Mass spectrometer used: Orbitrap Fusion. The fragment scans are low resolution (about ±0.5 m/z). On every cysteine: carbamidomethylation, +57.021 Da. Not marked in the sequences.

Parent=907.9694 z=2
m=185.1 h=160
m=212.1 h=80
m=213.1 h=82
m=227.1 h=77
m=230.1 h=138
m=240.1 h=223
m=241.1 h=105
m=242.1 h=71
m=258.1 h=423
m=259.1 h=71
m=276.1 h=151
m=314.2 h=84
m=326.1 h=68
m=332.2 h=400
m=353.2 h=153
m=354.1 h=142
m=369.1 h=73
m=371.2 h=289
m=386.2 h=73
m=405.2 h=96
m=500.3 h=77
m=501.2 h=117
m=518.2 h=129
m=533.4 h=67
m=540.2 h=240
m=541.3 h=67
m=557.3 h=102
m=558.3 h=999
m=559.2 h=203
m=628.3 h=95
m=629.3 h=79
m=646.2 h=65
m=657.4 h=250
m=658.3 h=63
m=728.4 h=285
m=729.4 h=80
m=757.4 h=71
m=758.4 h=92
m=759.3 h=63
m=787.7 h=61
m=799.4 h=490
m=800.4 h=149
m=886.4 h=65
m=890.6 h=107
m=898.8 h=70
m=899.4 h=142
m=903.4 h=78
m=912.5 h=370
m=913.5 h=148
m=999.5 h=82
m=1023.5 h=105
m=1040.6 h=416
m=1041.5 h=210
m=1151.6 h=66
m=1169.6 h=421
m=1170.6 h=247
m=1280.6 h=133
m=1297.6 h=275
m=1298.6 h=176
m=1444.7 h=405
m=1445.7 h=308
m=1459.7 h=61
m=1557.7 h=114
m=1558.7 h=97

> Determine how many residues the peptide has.
It contains 15 residues.

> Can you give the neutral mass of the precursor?
That works out to 1813.924 Da: (m/z − 1.00728) × 2.

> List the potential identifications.
QEIFQEQLAAVPEFR(+10.01), very strong

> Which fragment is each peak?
{"y1": 185.1, "y2": 332.2, "y4": 558.3, "y5": 657.4, "y6": 728.4, "y7": 799.4, "y8": 912.5, "y9": 1040.6, "y10": 1169.6, "y11": 1297.6, "y12": 1444.7, "y13": 1557.7, "b2": 258.1, "b3": 371.2, "b4": 518.2, "b5": 646.2, "b7": 903.4, "y2-H2O": 314.2, "y4-H2O": 540.2, "y9-NH3": 1023.5, "y10-H2O": 1151.6, "y11-NH3": 1280.6, "b2-H2O": 240.1, "b3-H2O": 353.2, "b4-H2O": 500.3, "b4-NH3": 501.2, "b5-H2O": 628.3, "b6-H2O": 757.4, "b6-NH3": 758.4, "b7-NH3": 886.4, "b8-NH3": 999.5, "a2": 230.1, "y4+i": 559.2, "y5+i": 658.3, "y6+i": 729.4, "y7+i": 800.4, "y8+i": 913.5, "y9+i": 1041.5, "y10+i": 1170.6, "y11+i": 1298.6, "y12+i": 1445.7, "y13+i": 1558.7}

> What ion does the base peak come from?
The peak at m/z 558.3 comes from y4, that is, the last 4 residues (PEFR), charge 1+.